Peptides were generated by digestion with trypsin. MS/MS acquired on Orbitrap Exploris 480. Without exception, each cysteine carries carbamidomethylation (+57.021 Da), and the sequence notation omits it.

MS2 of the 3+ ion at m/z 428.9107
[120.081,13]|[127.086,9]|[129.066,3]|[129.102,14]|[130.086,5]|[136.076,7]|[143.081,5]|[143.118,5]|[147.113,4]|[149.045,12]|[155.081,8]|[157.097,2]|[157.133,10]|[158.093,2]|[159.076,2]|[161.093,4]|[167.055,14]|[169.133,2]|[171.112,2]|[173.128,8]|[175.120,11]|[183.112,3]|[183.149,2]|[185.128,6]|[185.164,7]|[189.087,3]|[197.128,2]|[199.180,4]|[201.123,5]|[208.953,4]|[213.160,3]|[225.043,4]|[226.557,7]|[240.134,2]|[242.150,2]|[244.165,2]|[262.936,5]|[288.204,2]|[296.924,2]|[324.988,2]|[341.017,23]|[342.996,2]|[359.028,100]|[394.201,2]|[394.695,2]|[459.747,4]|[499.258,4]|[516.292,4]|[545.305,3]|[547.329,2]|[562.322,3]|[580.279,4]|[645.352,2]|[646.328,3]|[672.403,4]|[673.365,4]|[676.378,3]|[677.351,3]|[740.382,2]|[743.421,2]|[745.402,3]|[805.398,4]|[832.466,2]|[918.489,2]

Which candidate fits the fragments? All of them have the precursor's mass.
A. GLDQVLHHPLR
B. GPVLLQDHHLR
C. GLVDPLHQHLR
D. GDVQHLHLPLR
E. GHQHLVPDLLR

GPVLLQDHHLR (B).

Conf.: 0.99
Fragment annotation: a2 at 127.086; b2 at 155.081; y1-NH3 at 158.093; y1 at 175.120; y2 at 288.204; y6-H2O 2+ at 394.201; y6-NH3 2+ at 394.695; y7 2+ at 459.747; b9 2+ at 499.258; y8 2+ at 516.292; y4-NH3 at 545.305; y4 at 562.322; y5 at 677.351; y6 at 805.398; y7 at 918.489